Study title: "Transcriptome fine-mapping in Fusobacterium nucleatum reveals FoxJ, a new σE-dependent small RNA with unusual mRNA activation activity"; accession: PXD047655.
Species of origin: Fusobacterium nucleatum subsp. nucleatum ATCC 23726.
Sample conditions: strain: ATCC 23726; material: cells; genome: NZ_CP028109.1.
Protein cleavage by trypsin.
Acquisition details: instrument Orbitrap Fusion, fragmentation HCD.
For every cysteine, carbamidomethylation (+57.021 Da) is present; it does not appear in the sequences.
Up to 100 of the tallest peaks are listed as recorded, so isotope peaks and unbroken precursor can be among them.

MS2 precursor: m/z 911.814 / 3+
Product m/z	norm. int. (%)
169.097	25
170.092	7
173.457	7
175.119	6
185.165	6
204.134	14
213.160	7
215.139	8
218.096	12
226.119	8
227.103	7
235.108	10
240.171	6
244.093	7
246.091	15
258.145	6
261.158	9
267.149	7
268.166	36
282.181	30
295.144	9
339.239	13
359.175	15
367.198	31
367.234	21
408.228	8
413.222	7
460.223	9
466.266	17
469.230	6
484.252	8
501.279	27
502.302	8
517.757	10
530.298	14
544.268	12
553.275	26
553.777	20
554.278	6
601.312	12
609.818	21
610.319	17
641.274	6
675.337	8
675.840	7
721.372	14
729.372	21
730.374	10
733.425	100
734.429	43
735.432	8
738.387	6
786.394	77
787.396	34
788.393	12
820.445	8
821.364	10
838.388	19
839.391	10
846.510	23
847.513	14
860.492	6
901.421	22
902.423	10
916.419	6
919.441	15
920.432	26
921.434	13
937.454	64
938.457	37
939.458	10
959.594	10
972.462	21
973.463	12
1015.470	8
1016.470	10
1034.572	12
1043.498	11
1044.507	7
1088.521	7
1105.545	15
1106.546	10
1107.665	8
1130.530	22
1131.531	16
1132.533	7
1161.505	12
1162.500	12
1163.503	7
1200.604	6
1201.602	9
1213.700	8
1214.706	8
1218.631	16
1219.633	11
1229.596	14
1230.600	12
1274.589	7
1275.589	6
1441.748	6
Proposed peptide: QWTHDGLVPALMMFFLIPGIVYGK 99%
Share of listed intensity explained: 53%
Backbone bonds with an ion: 12 of 23
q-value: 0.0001
From protein: AbgT transporter family (ydaH, D5RD76)
Residues: 300-323
Precursor neutral mass: 2732.420 Da
Stretches of unproven order: Q1-L7, M13-F15, P18-I20, G23-K24
Explained peaks: 733.43 y7+, 937.45 b8+, 734.43 y7+ 13C, 938.46 b8+ 13C, 268.17 internal VPA, 367.20 y3+, 282.18 internal PAL, 553.28 b10++, 920.43 b8-NH3+, 846.51 y8+, 367.23 internal GLVP, 609.82 b11++, 553.78 b10++ 13C, 838.39 b7+, 610.32 b11++ 13C, 466.27 y4+, 1218.63 b11+, 1105.55 b10+, 919.44 b8-H2O+, 530.30 internal PGIVY, 847.51 y8+ 13C, 204.13 y2+, 921.43 b8-NH3+ 13C, 544.27 b10-H2O++, 1219.63 b11+ 13C, 517.76 b9++, 839.39 b7+ 13C, 821.36 b7-NH3+, 939.46 b8+ 13C2, 959.59 y9+, 1106.55 b10+ 13C, 460.22 b8-H2O++, 1201.60 b11-NH3+, 675.34 b12++, 735.43 y7+ 13C2, 408.23 internal FFL, 413.22 internal PALM, 1088.52 b10-NH3+, 675.84 b12++ 13C, 469.23 b8++, 554.28 b10++ 13C2